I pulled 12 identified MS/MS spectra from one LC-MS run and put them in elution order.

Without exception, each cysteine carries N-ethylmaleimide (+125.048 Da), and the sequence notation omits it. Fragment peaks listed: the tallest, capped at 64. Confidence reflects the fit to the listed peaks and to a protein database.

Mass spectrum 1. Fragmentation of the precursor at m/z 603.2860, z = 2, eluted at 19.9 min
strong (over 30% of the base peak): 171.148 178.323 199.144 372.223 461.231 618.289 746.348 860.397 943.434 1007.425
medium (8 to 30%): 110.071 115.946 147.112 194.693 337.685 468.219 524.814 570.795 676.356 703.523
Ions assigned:
  147.11 y1
  372.22 y3
  618.29 y5
  746.35 y6
  860.40 y7
  1007.43 y8
  199.14 b2
  171.15 a2
ID: VVM(+15.99)NQMDPQK
Est. probability: 99%
Monoisotopic mass: 1204.5580 Da | Neutral mass: 1204.557 Da | Order not fixed by the main ion series: M6-D7, P8-Q9

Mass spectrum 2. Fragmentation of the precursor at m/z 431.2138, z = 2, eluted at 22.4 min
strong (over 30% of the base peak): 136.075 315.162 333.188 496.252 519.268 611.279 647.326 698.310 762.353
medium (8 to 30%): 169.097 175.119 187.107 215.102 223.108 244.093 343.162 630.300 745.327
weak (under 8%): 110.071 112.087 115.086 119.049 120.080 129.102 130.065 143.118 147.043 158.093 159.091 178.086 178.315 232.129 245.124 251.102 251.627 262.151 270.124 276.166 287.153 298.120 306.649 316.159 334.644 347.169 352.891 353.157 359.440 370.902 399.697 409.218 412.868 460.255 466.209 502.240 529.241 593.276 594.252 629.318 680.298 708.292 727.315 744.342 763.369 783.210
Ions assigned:
  175.12 y1
  276.17 y2
  333.19 y3
  519.27 y4
  647.33 y5
  762.35 y6
  215.10 b2
  343.16 b3
  529.24 b4
  158.09 y1-NH3
  316.16 y3-NH3
  502.24 y4-NH3
  251.63 y4-NH3²⁺
  629.32 y5-H2O
  630.30 y5-NH3
  744.34 y6-H2O
  745.33 y6-NH3
  187.11 a2
  244.09 internal DQ
  112.09 Imm-R-NH3
  159.09 Imm-W
ID: VDQWGTR
Est. probability: 99%
Monoisotopic mass: 860.4141 Da | Neutral mass: 860.413 Da | Order not fixed by the main ion series: none
Probable second peptide in the scan: YSDSFSR (2+), giving b2 251.10, y2 262.15, y3 409.22, y4 496.25, y5 611.28, y6 698.31

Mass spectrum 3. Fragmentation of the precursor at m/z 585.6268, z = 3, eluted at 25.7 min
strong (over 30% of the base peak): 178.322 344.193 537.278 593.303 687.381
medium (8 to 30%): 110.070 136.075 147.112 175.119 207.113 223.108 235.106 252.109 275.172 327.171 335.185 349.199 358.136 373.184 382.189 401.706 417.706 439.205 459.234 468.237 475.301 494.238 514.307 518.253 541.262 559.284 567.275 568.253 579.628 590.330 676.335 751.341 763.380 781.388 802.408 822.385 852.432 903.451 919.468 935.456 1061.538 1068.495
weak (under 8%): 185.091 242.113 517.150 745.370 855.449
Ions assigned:
  147.11 y1
  475.30 y4
  590.33 y5
  687.38 y6
  344.19 y6²⁺
  802.41 y7
  401.71 y7²⁺
  903.45 y8
  1061.54 y10
  252.11 b2
  494.24 b4
  593.30 b5
  781.39 b7
  852.43 b8
  1068.50 b10
  335.19 y6-H2O²⁺
  676.34 b6-H2O
  763.38 b7-H2O
  382.19 b7-H2O²⁺
  417.71 b8-H2O²⁺
  935.46 b9-H2O
  468.24 b9-H2O²⁺
  579.63 precursor-H2O³⁺
  110.07 Imm-H
ID: HNLEVTSATDPDTARK
Est. probability: 99%
Monoisotopic mass: 1753.8595 Da | Neutral mass: 1753.859 Da | Order not fixed by the main ion series: H1-N2, L3-E4, T13-R15

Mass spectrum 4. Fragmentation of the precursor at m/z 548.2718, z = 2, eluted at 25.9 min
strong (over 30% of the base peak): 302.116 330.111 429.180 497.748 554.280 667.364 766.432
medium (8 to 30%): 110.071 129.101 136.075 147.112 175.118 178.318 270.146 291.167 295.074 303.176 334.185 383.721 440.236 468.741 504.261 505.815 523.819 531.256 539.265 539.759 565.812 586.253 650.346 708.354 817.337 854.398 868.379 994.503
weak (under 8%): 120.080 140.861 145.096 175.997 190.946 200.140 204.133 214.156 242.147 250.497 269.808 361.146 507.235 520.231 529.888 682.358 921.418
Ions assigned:
  175.12 y1
  303.18 y2
  440.24 y3
  554.28 y4
  667.36 y5
  334.19 y5²⁺
  766.43 y6
  383.72 y6²⁺
  497.75 y7²⁺
  330.11 b2
  429.18 b3
  921.42 b7
  302.12 a2
  539.27 precursor-H2O²⁺
  539.76 precursor-NH3²⁺
  110.07 Imm-H
ID: TCVLNHQR
Est. probability: 99%
Monoisotopic mass: 1094.5291 Da | Neutral mass: 1094.529 Da | Order not fixed by the main ion series: none

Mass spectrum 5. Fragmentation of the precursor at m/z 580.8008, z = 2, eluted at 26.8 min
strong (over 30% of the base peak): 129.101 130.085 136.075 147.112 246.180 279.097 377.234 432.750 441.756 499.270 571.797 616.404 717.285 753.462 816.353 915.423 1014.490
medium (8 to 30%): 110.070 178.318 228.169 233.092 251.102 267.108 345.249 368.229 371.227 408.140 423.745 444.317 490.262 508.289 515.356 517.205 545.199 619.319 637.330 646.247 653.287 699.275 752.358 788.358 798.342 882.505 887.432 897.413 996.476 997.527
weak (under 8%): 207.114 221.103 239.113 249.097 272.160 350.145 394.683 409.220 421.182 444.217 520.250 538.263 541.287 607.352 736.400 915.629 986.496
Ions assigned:
  147.11 y1
  246.18 y2
  345.25 y3
  444.32 y4
  515.36 y5
  616.40 y6
  753.46 y7
  377.23 y7²⁺
  882.51 y8
  441.76 y8²⁺
  997.53 y9
  499.27 y9²⁺
  279.10 b2
  408.14 b3
  545.20 b4
  646.25 b5
  717.29 b6
  816.35 b7
  915.42 b8
  1014.49 b9
  129.10 y1-H2O
  130.09 y1-NH3
  228.17 y2-H2O
  368.23 y7-H2O²⁺
  432.75 y8-H2O²⁺
  490.26 y9-H2O²⁺
  699.28 b6-H2O
  350.15 b6-H2O²⁺
  798.34 b7-H2O
  897.41 b8-H2O
  996.48 b9-H2O
  251.10 a2
  517.21 a4
  788.36 a7
  887.43 a8
  986.50 a9
  571.80 precursor-H2O²⁺
  221.10 internal HT-H2O
  239.11 internal HT
  249.10 internal EH-H2O
  267.11 internal EH
  272.16 internal TAV
  371.23 internal TAVV
  409.22 internal HTAV
  110.07 Imm-H
  136.08 Imm-Y
ID: YDEHTAVVVK
Est. probability: 99%
Monoisotopic mass: 1159.5873 Da | Neutral mass: 1159.587 Da | Order not fixed by the main ion series: none

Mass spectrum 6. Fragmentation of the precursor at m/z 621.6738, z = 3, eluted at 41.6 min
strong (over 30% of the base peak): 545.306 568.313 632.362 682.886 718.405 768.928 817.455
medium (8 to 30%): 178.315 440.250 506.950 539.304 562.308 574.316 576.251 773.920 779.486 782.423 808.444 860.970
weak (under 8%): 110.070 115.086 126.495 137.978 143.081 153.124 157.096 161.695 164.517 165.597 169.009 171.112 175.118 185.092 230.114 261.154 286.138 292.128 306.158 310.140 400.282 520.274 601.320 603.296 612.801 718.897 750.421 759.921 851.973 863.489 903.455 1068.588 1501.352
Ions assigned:
  175.12 y1
  632.36 y12²⁺
  682.89 y13²⁺
  718.41 y14²⁺
  768.93 y15²⁺
  817.46 y16²⁺
  545.31 y16³⁺
  860.97 y17²⁺
  574.32 y17³⁺
  143.08 b2
  230.11 b3
  759.92 y15-H2O²⁺
  808.44 y16-H2O²⁺
  851.97 y17-H2O²⁺
  115.09 a2
  157.10 internal SP-CO
  185.09 internal SP
  286.14 internal SPT
ID: AASPTATPGSSRPPSPLLR
Est. probability: 90%
Monoisotopic mass: 1862.0010 Da | Neutral mass: 1862.000 Da | Order not fixed by the main ion series: P8-L18

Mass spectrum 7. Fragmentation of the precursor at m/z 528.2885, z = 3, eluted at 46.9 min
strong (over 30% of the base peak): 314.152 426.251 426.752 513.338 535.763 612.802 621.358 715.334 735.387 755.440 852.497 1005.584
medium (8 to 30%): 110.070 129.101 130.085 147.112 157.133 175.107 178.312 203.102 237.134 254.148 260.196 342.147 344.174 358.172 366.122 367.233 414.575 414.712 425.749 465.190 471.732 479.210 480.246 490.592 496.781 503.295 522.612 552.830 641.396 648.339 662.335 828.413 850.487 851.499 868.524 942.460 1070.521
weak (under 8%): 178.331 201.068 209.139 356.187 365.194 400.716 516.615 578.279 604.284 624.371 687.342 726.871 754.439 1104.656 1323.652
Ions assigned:
  147.11 y1
  260.20 y2
  513.34 y5
  641.40 y6
  755.44 y7
  868.52 y8
  1005.58 y9
  503.30 y9²⁺
  1104.66 y10
  552.83 y10²⁺
  621.36 y11²⁺
  414.58 y11³⁺
  735.39 y12²⁺
  490.59 y12³⁺
  342.15 b2
  479.21 b3
  578.28 b4
  715.33 b5
  358.17 b5²⁺
  828.41 b6
  414.71 b6²⁺
  942.46 b7
  471.73 b7²⁺
  1070.52 b8
  535.76 b8²⁺
  612.80 b10²⁺
  1323.65 b11
  662.34 b11²⁺
  129.10 y1-H2O
  130.09 y1-NH3
  624.37 y6-NH3
  851.50 y8-NH3
  426.25 y8-NH3²⁺
  726.87 y12-NH3²⁺
  604.28 b10-NH3²⁺
  314.15 a2
  687.34 a5
  522.61 precursor-NH3³⁺
  209.14 internal HV-CO
  237.13 internal HV
  254.15 internal PGV
  365.19 internal HLN
  366.12 internal CH
  367.23 internal PGVL
  465.19 internal CHV
  110.07 Imm-H
ID: LCHVHLNQPGVLK
Est. probability: 99%
Monoisotopic mass: 1581.8450 Da | Neutral mass: 1581.844 Da | Order not fixed by the main ion series: P9-G10

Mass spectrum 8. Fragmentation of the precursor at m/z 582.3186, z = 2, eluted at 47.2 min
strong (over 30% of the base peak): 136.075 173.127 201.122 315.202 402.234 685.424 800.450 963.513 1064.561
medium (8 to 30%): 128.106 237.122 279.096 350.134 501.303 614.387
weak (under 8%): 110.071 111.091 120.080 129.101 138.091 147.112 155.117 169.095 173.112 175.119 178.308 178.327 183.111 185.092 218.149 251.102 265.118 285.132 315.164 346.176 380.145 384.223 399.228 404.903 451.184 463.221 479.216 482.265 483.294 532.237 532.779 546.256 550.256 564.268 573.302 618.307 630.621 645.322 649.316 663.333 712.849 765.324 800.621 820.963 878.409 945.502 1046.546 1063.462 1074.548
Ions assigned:
  147.11 y1
  218.15 y2
  315.20 y3
  402.23 y4
  501.30 y5
  614.39 y6
  685.42 y7
  800.45 y8
  963.51 y9
  482.27 y9²⁺
  1064.56 y10
  532.78 y10²⁺
  201.12 b2
  479.22 b4
  663.33 b6
  129.10 y1-H2O
  384.22 y4-H2O
  483.29 y5-H2O
  945.50 y9-H2O
  1046.55 y10-H2O
  183.11 b2-H2O
  346.18 b3-H2O
  532.24 b5-H2O
  645.32 b6-H2O
  173.13 a2
  169.10 internal PA
  185.09 internal SP
  237.12 internal TY-CO
  251.10 internal YD-CO
  265.12 internal TY
  279.10 internal YD
  350.13 internal YDA
  380.15 internal TYD
  451.18 internal TYDA
  463.22 internal YDAL
  136.08 Imm-Y
ID: VTYDALVSPAK
Est. probability: 99%
Monoisotopic mass: 1162.6234 Da | Neutral mass: 1162.623 Da | Order not fixed by the main ion series: none

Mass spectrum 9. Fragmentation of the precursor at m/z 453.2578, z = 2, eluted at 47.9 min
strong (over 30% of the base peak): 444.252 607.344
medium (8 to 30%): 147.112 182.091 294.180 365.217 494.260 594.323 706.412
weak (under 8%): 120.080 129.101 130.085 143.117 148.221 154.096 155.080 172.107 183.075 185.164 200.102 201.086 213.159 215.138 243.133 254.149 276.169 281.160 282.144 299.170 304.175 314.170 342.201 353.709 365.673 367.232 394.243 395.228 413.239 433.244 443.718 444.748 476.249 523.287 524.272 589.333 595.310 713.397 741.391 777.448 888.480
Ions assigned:
  147.11 y1
  294.18 y2
  365.22 y3
  494.26 y4
  607.34 y5
  304.18 y5²⁺
  706.41 y6
  353.71 y6²⁺
  777.45 y7
  200.10 b2
  299.17 b3
  129.10 y1-H2O
  130.09 y1-NH3
  276.17 y2-H2O
  476.25 y4-H2O
  589.33 y5-H2O
  182.09 b2-H2O
  183.08 b2-NH3
  281.16 b3-H2O
  282.14 b3-NH3
  394.24 b4-H2O
  395.23 b4-NH3
  523.29 b5-H2O
  524.27 b5-NH3
  594.32 b6-H2O
  595.31 b6-NH3
  741.39 b7-H2O
  172.11 a2
  444.25 precursor-H2O²⁺
  444.75 precursor-NH3²⁺
  185.16 internal VL-CO
  201.09 internal EA
  213.16 internal VL
  215.14 internal LE-CO
  243.13 internal LE
  314.17 internal LEA
  342.20 internal VLE
  413.24 internal AVLE
  120.08 Imm-F
ID: QAVLEAFK
Est. probability: 99%
Monoisotopic mass: 904.5018 Da | Neutral mass: 904.501 Da | Order not fixed by the main ion series: none

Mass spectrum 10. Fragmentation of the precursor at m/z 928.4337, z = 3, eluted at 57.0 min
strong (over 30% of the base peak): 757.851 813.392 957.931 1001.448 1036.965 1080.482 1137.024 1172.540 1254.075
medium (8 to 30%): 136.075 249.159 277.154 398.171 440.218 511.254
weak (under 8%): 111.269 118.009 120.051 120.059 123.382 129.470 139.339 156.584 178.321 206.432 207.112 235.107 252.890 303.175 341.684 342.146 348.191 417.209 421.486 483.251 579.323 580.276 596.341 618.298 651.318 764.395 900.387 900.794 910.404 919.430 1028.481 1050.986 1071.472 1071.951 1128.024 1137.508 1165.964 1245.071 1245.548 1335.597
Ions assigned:
  303.18 y2
  618.30 y4
  757.85 y12²⁺
  957.93 y16²⁺
  1001.45 y17²⁺
  1036.97 y18²⁺
  1080.48 y19²⁺
  1137.02 y20²⁺
  1172.54 y21²⁺
  1254.08 y22²⁺
  1335.60 y23²⁺
  277.15 b2
  440.22 b3
  511.25 b4
  1071.47 y19-H2O²⁺
  1128.02 y20-H2O²⁺
  1245.07 y22-H2O²⁺
  764.40 b7-H2O
  249.16 a2
  207.11 internal YA-CO
  235.11 internal YA
  348.19 internal YAL
  398.17 internal YYA
  136.08 Imm-Y
ID: IYYALSASPTSDPARGEEQEWEQR
Est. probability: 90%
Monoisotopic mass: 2782.2835 Da | Protein: Serine/arginine repetitive matrix protein 2 (FGENESH: predicted gene_7.178, A0A0K3CH58) | Neutral mass: 2782.279 Da | Order not fixed by the main ion series: P9-D12, P13-E20, W21-E22, Q23-R24

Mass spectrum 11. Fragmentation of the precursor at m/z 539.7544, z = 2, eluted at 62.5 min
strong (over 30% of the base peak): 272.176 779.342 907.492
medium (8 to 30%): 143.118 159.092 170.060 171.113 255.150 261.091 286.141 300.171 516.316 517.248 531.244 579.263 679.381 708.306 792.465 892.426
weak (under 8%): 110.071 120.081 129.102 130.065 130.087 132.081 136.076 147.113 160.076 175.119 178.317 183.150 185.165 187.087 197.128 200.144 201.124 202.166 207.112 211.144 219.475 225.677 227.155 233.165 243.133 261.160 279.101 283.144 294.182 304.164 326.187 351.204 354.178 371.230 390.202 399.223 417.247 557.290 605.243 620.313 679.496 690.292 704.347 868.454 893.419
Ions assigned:
  147.11 y1
  294.18 y2
  351.20 y3
  579.26 y4
  708.31 y5
  779.34 y6
  892.43 y7
  300.17 b2
  129.10 y1-H2O
  130.09 y1-NH3
  690.29 y5-H2O
  272.18 a2
  531.24 precursor-NH3²⁺
  120.08 Imm-F
  159.09 Imm-W
ID: WIAECGFK
Est. probability: 99%
Monoisotopic mass: 1077.4954 Da | Protein: Proteasome assembly chaperone 2 (FGENESH: predicted gene_6.285, A0A0K3CG00) | Neutral mass: 1077.494 Da | Order not fixed by the main ion series: none

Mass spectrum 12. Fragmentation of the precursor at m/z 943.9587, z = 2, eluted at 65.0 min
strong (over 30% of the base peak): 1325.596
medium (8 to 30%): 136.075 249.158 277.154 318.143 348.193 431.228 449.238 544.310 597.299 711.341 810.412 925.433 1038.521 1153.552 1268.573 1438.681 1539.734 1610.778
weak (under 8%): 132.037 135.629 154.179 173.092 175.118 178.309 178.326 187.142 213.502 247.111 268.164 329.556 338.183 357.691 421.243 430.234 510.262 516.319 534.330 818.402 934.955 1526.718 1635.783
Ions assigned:
  175.12 y1
  338.18 y2
  510.26 y4
  597.30 y5
  711.34 y6
  810.41 y7
  925.43 y8
  1038.52 y9
  1153.55 y10
  1268.57 y11
  1325.60 y12
  1438.68 y13
  1539.73 y14
  1610.78 y15
  277.15 b2
  348.19 b3
  449.24 b4
  431.23 b4-H2O
  544.31 b5-H2O
  249.16 a2
  421.24 a4
  934.96 precursor-H2O²⁺
  173.09 internal AT
  136.08 Imm-Y
ID: LYATLGDDLDVNSTAYR
Est. probability: 99%
Monoisotopic mass: 1885.9058 Da | Protein: Midasin (FGENESH: predicted gene_6.433, A0A0K3CGH4) | Neutral mass: 1885.903 Da | Order not fixed by the main ion series: L1-Y2, T14-A15

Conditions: Organisms in this study: Yarrowia lipolytica and Rhodotorula toruloides. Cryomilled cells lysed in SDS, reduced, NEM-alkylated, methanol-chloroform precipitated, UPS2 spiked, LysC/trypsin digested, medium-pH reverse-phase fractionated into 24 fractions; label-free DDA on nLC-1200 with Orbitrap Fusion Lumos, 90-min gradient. Protease: trypsin. Acquired with HCD fragmentation.